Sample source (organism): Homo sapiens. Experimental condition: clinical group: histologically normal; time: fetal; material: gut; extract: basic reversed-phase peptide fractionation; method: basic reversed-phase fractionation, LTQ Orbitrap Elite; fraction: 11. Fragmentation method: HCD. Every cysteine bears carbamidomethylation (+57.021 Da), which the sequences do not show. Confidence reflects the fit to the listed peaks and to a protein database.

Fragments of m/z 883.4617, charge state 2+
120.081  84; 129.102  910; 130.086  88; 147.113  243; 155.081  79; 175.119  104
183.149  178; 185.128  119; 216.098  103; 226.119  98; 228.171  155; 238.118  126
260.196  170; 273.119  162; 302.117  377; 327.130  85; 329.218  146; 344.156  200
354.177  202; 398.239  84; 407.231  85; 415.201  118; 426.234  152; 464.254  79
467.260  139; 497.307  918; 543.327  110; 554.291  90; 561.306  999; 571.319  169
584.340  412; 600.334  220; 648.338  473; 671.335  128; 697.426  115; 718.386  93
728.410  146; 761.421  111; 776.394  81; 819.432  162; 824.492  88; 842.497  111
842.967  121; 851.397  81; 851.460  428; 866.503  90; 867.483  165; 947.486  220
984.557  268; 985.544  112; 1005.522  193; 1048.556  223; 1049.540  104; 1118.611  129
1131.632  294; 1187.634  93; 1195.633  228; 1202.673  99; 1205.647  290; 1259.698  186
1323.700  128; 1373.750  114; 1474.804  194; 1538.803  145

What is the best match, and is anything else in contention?
KVTNGAFTGEISPGM[Oxidation]IK, probability 0.99

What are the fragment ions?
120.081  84 imm. F; 129.102  910 y1-H2O; 130.086  88 y1-NH3; 147.113  243 y1; 155.081  79 unknown; 175.119  104 unknown
183.149  178 unknown; 185.128  119 unknown; 216.098  103 unknown; 226.119  98 unknown; 228.171  155 b2; 238.118  126 unknown
260.196  170 y2; 273.119  162 int(TNG); 302.117  377 int(PGM[Oxidation]); 327.130  85 unknown; 329.218  146 b3; 344.156  200 int(TNGA)
354.177  202 unknown; 398.239  84 unknown; 407.231  85 y3; 415.201  118 int(PGM[Oxidation]I); 426.234  152 b4-NH3; 464.254  79 y4
467.260  139 unknown; 497.307  918 y5-CH4SO; 543.327  110 a6; 554.291  90 b6-NH3; 561.306  999 y5; 571.319  169 b6
584.340  412 y6-CH4SO; 600.334  220 unknown; 648.338  473 y6; 671.335  128 unknown; 697.426  115 y7-CH4SO; 718.386  93 b7
728.410  146 unknown; 761.421  111 y7; 776.394  81 unknown; 819.432  162 b8; 824.492  88 unknown; 842.497  111 unknown
842.967  121 unknown; 851.397  81 unknown; 851.460  428 prec-CH4SO²⁺; 866.503  90 unknown; 867.483  165 unknown; 947.486  220 y9
984.557  268 unknown; 985.544  112 unknown; 1005.522  193 unknown; 1048.556  223 unknown; 1049.540  104 unknown; 1118.611  129 unknown
1131.632  294 unknown; 1187.634  93 unknown; 1195.633  228 unknown; 1202.673  99 unknown; 1205.647  290 unknown; 1259.698  186 unknown
1323.700  128 unknown; 1373.750  114 unknown; 1474.804  194 unknown; 1538.803  145 unknown

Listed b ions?
b2, b3, b6, b7 and b8.

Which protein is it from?
Triosephosphate isomerase (TPI1, P60174), residues 69 to 85.